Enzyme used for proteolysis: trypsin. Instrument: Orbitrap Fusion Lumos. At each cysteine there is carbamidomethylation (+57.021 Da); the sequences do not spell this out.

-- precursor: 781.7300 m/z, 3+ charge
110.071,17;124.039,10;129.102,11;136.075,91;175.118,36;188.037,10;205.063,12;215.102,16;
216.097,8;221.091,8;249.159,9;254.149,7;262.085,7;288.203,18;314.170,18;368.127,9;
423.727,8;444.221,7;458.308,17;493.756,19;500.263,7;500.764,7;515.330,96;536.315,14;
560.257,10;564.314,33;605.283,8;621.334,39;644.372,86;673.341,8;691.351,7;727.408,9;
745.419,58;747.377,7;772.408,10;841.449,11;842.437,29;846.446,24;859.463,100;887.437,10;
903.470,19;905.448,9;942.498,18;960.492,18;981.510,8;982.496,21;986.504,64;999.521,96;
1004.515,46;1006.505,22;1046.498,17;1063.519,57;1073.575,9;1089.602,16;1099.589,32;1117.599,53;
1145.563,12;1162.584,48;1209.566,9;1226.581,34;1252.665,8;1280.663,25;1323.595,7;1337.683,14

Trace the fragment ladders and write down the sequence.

At charge 3+, a precursor m/z of 781.7300 gives a neutral mass of 2342.168 Da.

The y ladder begins at 19.018 (water plus a proton) and is read from the C-terminus:
y1 175.118: +156.100 = R
y2 288.203: +113.085 = L/I
y4 458.308: +170.105 = possibly A + V, or G + L/I (order not shown)
y5 515.330: +57.022 = G
y6 644.372: +129.042 = E
y7 745.419: +101.047 = T
y8 859.463: +114.044 = N
y9 1006.505: +147.042 = M(+15.99)
y10 1063.519: +57.014 = G
y11 1226.581: +163.062 = Y
From the last y ion to the whole peptide (MH+): 1116.59 = an unread stretch

b ladder (N-terminus first), start = proton (1.007):
b2 215.102: +214.095 = possibly D + V (order not shown)
b3 314.170: +99.068 = V
b5 564.314: +250.144 = possibly H + L/I (order not shown)
b6 621.334: +57.020 = G
b8 846.446: +225.112 = possibly P + Q (order not shown)
b9 903.470: +57.024 = G
b10 1004.515: +101.045 = T
b11 1117.599: +113.084 = L/I
b12 1280.663: +163.064 = Y
b13 1337.683: +57.020 = G

Result: [214.095 Da]V[250.144 Da]G[225.112 Da]GTLYGM(ox)NTEG[170.105 Da]LR, incomplete where a mass is shown. L is written for L/I.

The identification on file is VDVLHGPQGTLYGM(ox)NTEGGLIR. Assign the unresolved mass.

214.095 Da is VD, whose residues add up to 214.095.
250.144 Da is LH, whose residues add up to 250.143.
225.112 Da is PQ, whose residues add up to 225.111.
170.105 Da is GL, whose residues add up to 170.106.
Total: 2342.169 Da calculated, 2342.168 Da from the precursor.

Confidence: 99%
Fragment annotation:
859.463  y8
515.330  y5
999.521  y10-CH4SO
136.075  immonium Y
644.372  y6
986.504  b10-H2O
745.419  y7
1063.519  y10
1117.599  b11
1162.584  y11-CH4SO
1004.515  b10
621.334  b6
175.118  y1
1226.581  y11
564.314  b5
1099.589  b11-H2O
842.437  y8-NH3
1280.663  b12
846.446  b8
1006.505  y9
903.470  b9
493.756  b10-H2O²⁺
942.498  y9-CH4SO
288.203  y2
314.170  b3
110.071  immonium H
458.308  y4
1046.498  y10-NH3
215.102  b2
1089.602  a11
536.315  a5
1337.683  b13
205.063  int GM(ox)
841.449  y8-H2O
727.408  y7-H2O
1209.566  y11-NH3
368.127  int YGM(ox)
605.283  y11-NH3²⁺
1252.665  a12
216.097  int NT
423.727  b8²⁺
221.091  int YG
262.085  int M(ox)N